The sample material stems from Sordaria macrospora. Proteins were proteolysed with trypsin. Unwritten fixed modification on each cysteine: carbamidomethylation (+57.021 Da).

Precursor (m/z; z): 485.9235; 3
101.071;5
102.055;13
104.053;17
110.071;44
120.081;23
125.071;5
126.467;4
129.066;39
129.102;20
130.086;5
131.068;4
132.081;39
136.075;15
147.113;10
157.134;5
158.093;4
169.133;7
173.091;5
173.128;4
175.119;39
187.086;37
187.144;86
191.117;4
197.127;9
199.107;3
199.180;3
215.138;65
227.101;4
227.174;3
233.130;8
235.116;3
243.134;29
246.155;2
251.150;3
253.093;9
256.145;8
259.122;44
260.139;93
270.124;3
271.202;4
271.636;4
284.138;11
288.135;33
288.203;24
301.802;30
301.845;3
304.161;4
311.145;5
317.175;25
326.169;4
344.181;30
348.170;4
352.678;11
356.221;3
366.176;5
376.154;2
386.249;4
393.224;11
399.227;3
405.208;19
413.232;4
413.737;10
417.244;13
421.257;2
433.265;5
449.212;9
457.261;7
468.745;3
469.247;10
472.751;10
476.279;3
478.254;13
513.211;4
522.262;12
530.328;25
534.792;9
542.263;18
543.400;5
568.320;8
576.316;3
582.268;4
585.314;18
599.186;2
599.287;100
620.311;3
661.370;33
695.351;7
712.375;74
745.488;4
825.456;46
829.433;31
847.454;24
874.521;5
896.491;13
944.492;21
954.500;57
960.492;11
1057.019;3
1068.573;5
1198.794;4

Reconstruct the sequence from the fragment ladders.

Taking the precursor at m/z 485.9235 with its charge of 3+, we get a neutral mass of 1454.749 Da.

From a start of water plus a proton (19.018), the y ions read from the C-terminal end:
y1 175.119: +156.101 = R
y2 304.161: +129.042 = E
y3 405.208: +101.047 = T
y4 542.263: +137.055 = H
y5 599.287: +57.024 = G
y6 712.375: +113.088 = L/I
y7 825.456: +113.081 = L/I
y8 954.500: +129.044 = E
From the final y ion to the full peptide (MH+): 501.26 = an open gap

The steps fix [gap 501.26]ELLGHTER, where a mass stands for residues that they leave open. Read L as L or I.

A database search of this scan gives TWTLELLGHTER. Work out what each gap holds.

Gap 501.26 -> TWTL (501.259)
The peptide's calculated mass is 1454.752 Da.

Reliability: high
Peak identities: [(599.29, "y5"), (260.14, "a2"), (712.38, "y6"), (954.50, "y8"), (825.46, "y7"), (110.07, "H immonium"), (175.12, "y1"), (288.14, "b2"), (344.18, "int. TLE"), (405.21, "y3"), (542.26, "y4"), (896.49, "b8-H2O"), (102.06, "E immonium"), (457.26, "int. TLEL"), (695.35, "y6-NH3"), (582.27, "y5-NH3"), (271.64, "y4++"), (326.17, "int. TLE-H2O"), (413.23, "y7++"), (304.16, "y2"), (158.09, "y1-NH3"), (270.12, "b2-H2O"), (468.75, "y8-H2O++"), (421.26, "int. LLGH")]